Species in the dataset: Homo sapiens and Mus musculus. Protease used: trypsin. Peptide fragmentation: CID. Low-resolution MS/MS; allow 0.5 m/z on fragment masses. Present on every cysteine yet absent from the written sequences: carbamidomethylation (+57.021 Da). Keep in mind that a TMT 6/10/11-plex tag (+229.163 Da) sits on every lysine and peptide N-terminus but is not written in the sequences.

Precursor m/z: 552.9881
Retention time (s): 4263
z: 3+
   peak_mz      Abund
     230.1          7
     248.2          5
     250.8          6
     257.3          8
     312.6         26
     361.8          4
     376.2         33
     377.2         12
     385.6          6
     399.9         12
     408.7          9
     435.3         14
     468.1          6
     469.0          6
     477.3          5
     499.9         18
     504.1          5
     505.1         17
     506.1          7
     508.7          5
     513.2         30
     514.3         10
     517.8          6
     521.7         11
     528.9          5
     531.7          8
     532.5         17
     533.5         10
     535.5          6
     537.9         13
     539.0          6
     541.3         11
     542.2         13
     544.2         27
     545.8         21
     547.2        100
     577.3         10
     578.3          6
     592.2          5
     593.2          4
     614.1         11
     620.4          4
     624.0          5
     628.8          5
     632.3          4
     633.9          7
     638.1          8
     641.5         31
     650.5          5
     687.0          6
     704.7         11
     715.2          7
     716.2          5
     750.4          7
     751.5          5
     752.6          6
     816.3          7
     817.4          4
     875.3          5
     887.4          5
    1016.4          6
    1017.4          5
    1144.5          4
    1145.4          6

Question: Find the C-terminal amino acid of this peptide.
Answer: K = lysine.

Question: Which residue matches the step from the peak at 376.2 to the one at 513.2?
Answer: The gap amounts to 137.0; the matching residue is histidine (H) at residue mass 137.1.

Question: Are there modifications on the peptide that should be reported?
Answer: No, none to report.

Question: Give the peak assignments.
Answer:
376.2 y1
513.2 y2
257.3 y2^2+
577.3 y8^2+
505.1 b2
816.3 b5
408.7 b5^2+
887.4 b6
1016.4 b7
1144.5 b8
399.9 b5-H2O^2+
435.3 b6-H2O^2+
499.9 b7-H2O^2+
477.3 a2
641.5 b9^2+ or y3
547.2 parent-H2O^3+
506.1 b2 isotope
514.3 y2 isotope
817.4 b5 isotope

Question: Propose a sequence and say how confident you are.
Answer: FQPLTAEQHK [0.99]